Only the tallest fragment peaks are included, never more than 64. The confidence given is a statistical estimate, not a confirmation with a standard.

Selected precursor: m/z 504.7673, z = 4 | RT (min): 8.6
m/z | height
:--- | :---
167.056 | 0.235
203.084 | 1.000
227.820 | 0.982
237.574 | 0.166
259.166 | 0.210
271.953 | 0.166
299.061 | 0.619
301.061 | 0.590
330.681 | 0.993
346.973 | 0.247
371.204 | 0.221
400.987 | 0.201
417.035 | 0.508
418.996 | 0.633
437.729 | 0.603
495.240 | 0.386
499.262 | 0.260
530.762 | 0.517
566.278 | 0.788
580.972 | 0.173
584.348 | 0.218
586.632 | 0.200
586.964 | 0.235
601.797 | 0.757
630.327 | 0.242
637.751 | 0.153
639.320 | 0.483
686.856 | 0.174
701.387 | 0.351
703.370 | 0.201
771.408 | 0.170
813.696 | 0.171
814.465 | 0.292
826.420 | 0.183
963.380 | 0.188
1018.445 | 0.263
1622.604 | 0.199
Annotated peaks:
  330.681 y_7²⁺
  437.729 y_9²⁺
  495.240 y_10²⁺
  530.762 y_11²⁺
  566.278 y_12²⁺
  601.797 y_13²⁺
  686.856 y_15²⁺
  701.387 b_7
  814.465 b_8
Peptide candidates:
1. KALTETGIAAADVDGTGRGGR: 90%
Mods: none
Elemental formula: C82H142N28O31
Error: +0.3 ppm
Explained intensity: 35%
Cleavages seen: 8 of 20

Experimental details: Proteolytic enzyme: trypsin. Analysis was carried out on Orbitrap Exploris 240.